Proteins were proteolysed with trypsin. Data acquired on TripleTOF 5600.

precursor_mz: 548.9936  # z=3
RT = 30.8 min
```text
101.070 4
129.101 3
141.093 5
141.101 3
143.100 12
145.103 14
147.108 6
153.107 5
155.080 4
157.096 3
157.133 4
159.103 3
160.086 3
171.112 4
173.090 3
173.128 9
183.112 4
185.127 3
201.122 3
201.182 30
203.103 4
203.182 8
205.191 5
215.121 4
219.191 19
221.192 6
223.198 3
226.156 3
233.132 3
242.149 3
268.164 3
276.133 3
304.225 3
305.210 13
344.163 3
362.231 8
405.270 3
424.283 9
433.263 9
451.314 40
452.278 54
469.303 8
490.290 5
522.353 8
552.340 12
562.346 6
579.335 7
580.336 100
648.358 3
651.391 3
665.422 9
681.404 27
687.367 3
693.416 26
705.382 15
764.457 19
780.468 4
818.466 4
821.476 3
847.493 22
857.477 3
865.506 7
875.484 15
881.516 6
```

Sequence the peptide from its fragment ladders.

The precursor is at m/z 548.9936, its charge is 3+, and its neutral mass is 1643.959 Da.

Starting from water plus a proton (19.018), the y series reads from the C-terminus:
y1 451.314: +432.296 = K(+304.21)
y3 681.404: +230.090 = a gap that fits E + T, or M + V (order open)
y4 780.468: +99.064 = V
y5 881.516: +101.048 = T
From the last y ion to the whole peptide (MH+): 763.45 = a gap of unknown composition

The b-ion series, read from the N-terminus, with a start of 1.007 (one proton):
b1 452.278: +451.271 = F with the terminal +304.21
b2 580.336: +128.058 = Q
b3 693.416: +113.080 = L/I
b4 764.457: +71.041 = A
b5 865.506: +101.049 = T

Together the steps give [iTRAQ8plex]-FQLATV{230.090}K[iTRAQ8plex], with each open stretch written as its mass. Leu and Ile weigh the same, so both are written L.

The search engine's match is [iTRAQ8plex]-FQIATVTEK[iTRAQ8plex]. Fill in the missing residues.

- TE: calculated 230.090, observed 230.090
Calculated mass 1643.971 Da; observed 1643.959 Da.

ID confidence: 0.99
Peak labels:
451.31  y1+
681.40  y3+
780.47  y4+
881.52  y5+
452.28  b1+
580.34  b2+
693.42  b3+
764.46  b4+
865.51  b5+
562.35  y2-H2O+
847.49  b5-H2O+
424.28  a1+
552.34  a2+
665.42  a3+
155.08  internal-AT-H2O
157.13  internal-IA-CO
173.09  internal-AT
173.13  internal-TV-CO
183.11  internal-TV-H2O
185.13  internal-IA
201.12  internal-TV
242.15  internal-QI
101.07  Imm-Q
305.21  intact tag